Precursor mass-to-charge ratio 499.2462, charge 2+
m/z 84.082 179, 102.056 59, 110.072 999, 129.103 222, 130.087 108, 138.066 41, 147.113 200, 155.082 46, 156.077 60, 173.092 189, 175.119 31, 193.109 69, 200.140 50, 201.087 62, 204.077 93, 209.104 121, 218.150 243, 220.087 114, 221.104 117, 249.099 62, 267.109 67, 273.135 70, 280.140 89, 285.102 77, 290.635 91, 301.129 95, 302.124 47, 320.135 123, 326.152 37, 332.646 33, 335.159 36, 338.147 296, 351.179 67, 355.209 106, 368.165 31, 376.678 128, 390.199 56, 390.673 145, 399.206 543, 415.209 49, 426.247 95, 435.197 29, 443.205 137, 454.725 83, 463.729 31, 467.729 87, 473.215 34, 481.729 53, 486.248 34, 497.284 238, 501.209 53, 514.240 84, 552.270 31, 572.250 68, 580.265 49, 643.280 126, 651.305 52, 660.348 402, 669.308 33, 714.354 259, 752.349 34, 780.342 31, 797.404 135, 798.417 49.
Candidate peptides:
- AEHYAAHAK (confidence 0.99)
Mods: none | Precursor error: +0.1 ppm | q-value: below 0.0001 | Protein: Cuticular protein 92F (Cpr92F, Q9VDJ8) | Protein positions: 197-205 | Observed mass: 996.478 Da | Stretches of unproven order: none
What each peak is: 147.113 y1 | 218.150 y2 | 355.209 y3 | 426.247 y4 | 497.284 y5 | 660.348 y6 | 797.404 y7 | 399.206 y7 2+ | 463.729 y8 2+ | 201.087 b2 | 338.147 b3 | 501.209 b4 | 572.250 b5 | 643.280 b6 | 780.342 b7 | 390.673 b7 2+ | 129.103 y1-H2O | 130.087 y1-NH3 | 200.140 y2-H2O | 454.725 y8-H2O 2+ | 320.135 b3-H2O | 173.092 a2 | 473.215 a4 | 752.349 a7 | 209.104 int(AH) | 249.099 int(EH-H2O) | 267.109 int(EH) | 273.135 int(HY-CO) | 280.140 int(AAH) | 301.129 int(HY) | 351.179 int(AAHA) | 443.205 int(HYAA) | 84.082 K-NH3 immonium | 102.056 E immonium | 110.072 H immonium

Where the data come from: Biological source: Drosophila melanogaster. The sample: material: flight muscle. Cleaved with trypsin. Recorded with HCD fragmentation (instrument: Q Exactive HF).